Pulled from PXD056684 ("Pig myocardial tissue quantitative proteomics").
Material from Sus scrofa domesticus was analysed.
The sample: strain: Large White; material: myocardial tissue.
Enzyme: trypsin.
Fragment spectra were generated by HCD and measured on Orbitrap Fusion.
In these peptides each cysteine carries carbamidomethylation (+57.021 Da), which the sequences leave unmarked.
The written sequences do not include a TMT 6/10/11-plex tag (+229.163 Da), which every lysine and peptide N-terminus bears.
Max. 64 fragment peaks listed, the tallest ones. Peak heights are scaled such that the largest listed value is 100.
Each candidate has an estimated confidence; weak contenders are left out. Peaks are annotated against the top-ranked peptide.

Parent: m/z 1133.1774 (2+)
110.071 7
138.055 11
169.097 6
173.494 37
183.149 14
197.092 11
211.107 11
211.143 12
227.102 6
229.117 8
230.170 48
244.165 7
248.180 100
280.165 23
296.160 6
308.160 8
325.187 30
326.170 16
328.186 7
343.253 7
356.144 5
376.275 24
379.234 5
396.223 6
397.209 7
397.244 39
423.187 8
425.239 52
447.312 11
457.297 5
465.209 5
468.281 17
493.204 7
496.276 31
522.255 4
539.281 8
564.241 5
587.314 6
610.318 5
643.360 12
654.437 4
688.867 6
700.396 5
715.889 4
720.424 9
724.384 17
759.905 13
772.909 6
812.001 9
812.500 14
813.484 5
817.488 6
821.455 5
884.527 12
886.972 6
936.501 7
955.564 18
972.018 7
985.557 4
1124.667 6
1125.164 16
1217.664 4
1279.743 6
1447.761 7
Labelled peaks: 376.275 y1+, 447.312 y2+, 720.424 y4+, 812.001 y13++, 343.253 b1+, 457.297 b2+, 643.360 b4+, 1124.667 prec-NH3++, 230.170 tag ion, 812.500 y13++ isotope, 1125.164 prec-NH3++ isotope
Putative peptide: INADVAGRPLPVISWAK (prob. 90%)
Modifications: only the fixed ones
Monoisotopic mass: 2264.3411 Da
Mass error: -0.4 ppm
Residues whose order the peaks leave open: A3-D4, V5-I13, S14-W15